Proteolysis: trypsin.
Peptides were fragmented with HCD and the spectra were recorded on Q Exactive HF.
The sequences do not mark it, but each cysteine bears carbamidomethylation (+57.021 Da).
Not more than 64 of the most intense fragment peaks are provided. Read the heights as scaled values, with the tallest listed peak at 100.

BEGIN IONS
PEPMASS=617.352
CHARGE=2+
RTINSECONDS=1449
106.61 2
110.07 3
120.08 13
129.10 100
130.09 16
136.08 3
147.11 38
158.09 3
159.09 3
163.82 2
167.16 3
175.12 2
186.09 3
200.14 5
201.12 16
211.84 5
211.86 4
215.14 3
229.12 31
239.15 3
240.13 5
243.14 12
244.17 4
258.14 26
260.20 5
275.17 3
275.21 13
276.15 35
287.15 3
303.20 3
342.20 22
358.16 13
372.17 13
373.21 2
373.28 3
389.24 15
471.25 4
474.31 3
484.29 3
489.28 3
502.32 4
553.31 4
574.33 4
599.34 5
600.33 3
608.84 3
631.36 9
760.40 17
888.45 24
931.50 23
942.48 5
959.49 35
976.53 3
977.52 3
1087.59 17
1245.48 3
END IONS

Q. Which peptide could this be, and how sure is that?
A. VRDLFEQAKK
Certainty: near certain
Other possibilities: n/a

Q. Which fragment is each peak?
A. 120.08: Imm-F | 129.10: y1-H2O | 130.09: y1-NH3 | 147.11: y1 | 239.15: b2-NH3 | 275.21: y2 | 471.25: b8-H2O²⁺ | 474.31: y4 | 484.29: b4 | 608.84: precursor-NH3²⁺ | 631.36: b5 | 760.40: b6 | 888.45: b7 | 931.50: a8 | 942.48: b8-NH3 | 959.49: b8 | 1087.59: b9